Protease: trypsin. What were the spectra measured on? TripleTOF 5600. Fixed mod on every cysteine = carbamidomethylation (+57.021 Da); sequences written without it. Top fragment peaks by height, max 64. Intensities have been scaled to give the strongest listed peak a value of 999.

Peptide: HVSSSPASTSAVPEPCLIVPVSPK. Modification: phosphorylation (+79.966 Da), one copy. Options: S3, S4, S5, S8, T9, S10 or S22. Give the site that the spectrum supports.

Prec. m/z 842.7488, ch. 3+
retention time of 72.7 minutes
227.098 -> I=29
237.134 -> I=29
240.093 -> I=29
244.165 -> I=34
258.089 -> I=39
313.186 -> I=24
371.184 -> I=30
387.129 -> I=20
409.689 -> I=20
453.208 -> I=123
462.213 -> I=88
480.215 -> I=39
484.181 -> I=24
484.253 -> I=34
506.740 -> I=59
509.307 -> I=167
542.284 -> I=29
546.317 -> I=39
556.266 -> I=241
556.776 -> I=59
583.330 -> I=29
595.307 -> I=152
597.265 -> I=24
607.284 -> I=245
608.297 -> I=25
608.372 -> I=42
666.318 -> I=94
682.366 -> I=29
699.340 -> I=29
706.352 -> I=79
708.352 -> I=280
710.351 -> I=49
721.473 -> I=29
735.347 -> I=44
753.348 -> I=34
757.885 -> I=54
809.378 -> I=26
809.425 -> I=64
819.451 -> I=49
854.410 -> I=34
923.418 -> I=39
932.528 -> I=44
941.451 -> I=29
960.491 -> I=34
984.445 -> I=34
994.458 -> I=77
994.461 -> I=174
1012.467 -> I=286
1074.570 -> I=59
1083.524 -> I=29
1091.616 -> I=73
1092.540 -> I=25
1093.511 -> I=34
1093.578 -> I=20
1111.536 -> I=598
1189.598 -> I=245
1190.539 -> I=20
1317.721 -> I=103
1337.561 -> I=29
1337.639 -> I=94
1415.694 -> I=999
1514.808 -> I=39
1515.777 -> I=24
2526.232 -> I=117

The site that agrees with b11+ at 1012.467, b12+ at 1111.536 and y12+ at 1415.694 is S22 and not S10. S22 accounts for b11+ at 1012.467, b12+ at 1111.536 and y12+ at 1415.694, which T9 cannot do. b11+ at 1012.467, b12+ at 1111.536 and y12+ at 1415.694 can be explained by S22 but not by S8. The site is S22, that is, HVSSSPASTSAVPEPCLIVPVS[Phospho]PK.

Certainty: 0.99
Matched peaks: y2+ 244.165, y5+ 607.284, y6+ 706.352, y7+ 819.451, y8+ 932.528, y9+ 1092.540, y10+ 1189.598, y10++ 595.307, y12+ 1415.694, y12++ 708.352, y13++ 757.885, b2+ 237.134, b7+ 666.318, b8+ 753.348, b9+ 854.410, b11+ 1012.467, b11++ 506.740, b12+ 1111.536, b12++ 556.266, b14+ 1337.639, b19++ 960.491, y3-H3PO4+ 313.186, y5-H3PO4+ 509.307, y6-H3PO4+ 608.372, y7-H3PO4+ 721.473, y10-H3PO4+ 1091.616, y10-H3PO4++ 546.317, y12-H3PO4+ 1317.721, y12-H2O++ 699.340, b5-H2O+ 480.215, b8-H2O+ 735.347, b10-H2O+ 923.418, b10-H2O++ 462.213, b11-H2O+ 994.458, b12-H2O+ 1093.511, parent+ 2526.232, int. PC 258.089, int. PCLIV 583.330, int. PEPCL 597.265, int. PEPCLI 710.351